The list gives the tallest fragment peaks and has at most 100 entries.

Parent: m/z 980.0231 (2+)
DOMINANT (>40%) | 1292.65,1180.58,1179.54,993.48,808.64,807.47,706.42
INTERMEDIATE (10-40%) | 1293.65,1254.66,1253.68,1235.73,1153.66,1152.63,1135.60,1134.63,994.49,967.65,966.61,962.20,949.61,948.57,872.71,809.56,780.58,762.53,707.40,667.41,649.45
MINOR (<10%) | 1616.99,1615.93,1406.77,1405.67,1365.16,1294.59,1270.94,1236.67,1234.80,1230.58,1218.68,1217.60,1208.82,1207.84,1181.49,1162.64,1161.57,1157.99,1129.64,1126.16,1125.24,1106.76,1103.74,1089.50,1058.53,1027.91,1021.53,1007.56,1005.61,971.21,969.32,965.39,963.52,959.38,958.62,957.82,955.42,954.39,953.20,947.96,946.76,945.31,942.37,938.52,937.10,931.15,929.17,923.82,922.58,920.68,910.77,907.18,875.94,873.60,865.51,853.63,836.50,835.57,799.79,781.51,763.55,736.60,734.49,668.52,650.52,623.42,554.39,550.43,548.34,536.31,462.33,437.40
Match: ITEPLILWWTPFTGER
Posterior probability: 99%
Lower-ranked matches: none close
Theoretical neutral mass: 1958.0302 Da
Error: +0.7 ppm
Intensity explained: 75%
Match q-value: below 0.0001
Residues the ladder does not order: I1-E3, P4-L5, P11-F12, T13-R16
Identified fragments:
  462.33 y4
  536.31 b5-H2O
  554.39 b5
  649.45 b6-H2O
  650.52 b6-H2O iso1
  667.41 b6
  668.52 b6 iso1
  706.42 y6
  707.40 y6 iso1
  762.53 b7-H2O
  763.55 b7-H2O iso1
  780.58 b7
  781.51 b7 iso1
  807.47 y7
  808.64 y13 2+
  948.57 b8-H2O
  949.61 b8-H2O iso1
  966.61 b8
  967.65 b8 iso1
  971.21 precursor-H2O 2+
  993.48 y8
  994.49 y8 iso1
  1134.63 b9-H2O
  1135.60 b9-H2O iso1
  1152.63 b9
  1153.66 b9 iso1
  1161.57 y9-H2O
  1162.64 y9-NH3
  1179.54 y9
  1180.58 y9 iso1
  1235.73 b10-H2O
  1236.67 b10-H2O iso1
  1253.68 b10
  1254.66 b10 iso1
  1292.65 y10
  1293.65 y10 iso1
  1405.67 y11
  1406.77 y11 iso1
  1615.93 y13
  1616.99 y13 iso1

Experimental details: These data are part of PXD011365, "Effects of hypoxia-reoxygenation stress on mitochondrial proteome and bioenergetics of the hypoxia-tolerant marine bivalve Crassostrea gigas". Organism(s): Magallana gigas. The sample: material: gill mitochondria; extract: phosphoprotein-enriched mitochondrial proteins. Proteins were proteolysed with trypsin. Fragment m/z values are accurate only to about 0.5.